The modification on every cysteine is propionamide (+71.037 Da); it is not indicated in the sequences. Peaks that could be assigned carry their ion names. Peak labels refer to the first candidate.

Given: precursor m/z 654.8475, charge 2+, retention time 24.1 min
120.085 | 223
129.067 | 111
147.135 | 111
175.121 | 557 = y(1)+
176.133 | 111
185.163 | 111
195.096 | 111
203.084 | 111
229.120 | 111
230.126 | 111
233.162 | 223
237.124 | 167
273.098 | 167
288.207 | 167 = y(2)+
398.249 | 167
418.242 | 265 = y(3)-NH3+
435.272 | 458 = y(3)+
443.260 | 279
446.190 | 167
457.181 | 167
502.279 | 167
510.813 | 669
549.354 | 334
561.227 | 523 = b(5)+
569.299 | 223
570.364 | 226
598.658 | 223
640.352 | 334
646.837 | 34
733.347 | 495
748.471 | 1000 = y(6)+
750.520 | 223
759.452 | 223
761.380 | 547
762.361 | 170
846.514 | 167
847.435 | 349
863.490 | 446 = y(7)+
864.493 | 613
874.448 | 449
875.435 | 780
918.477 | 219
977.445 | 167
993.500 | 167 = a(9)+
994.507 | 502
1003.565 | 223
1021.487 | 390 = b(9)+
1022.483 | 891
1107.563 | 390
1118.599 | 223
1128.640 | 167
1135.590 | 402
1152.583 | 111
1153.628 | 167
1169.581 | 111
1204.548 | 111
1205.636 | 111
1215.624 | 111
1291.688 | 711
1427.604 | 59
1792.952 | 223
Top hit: SSDRDSILFIR
Confidence: 98%
Modifications: none
Precursor mass error: -2.2 ppm
Intensity explained: 23%
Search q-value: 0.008
Observed mass: 1307.680 Da

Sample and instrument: The sample analysed here came from Dicentrarchus labrax. The study tests how high pressure processing (600 MPa, 25 °C, 5 min) affects the quality and shelf life of European sea bass fillets stored at 2 °C, compared with unprocessed control fillets. Label-free SWATH-MS proteomics was run on pooled myofibrillar and sarcoplasmic protein extracts from control and processed fillets after short-term and long-term storage. Proteins were subjected to digestion with trypsin. The peptides were measured on TripleTOF 5600.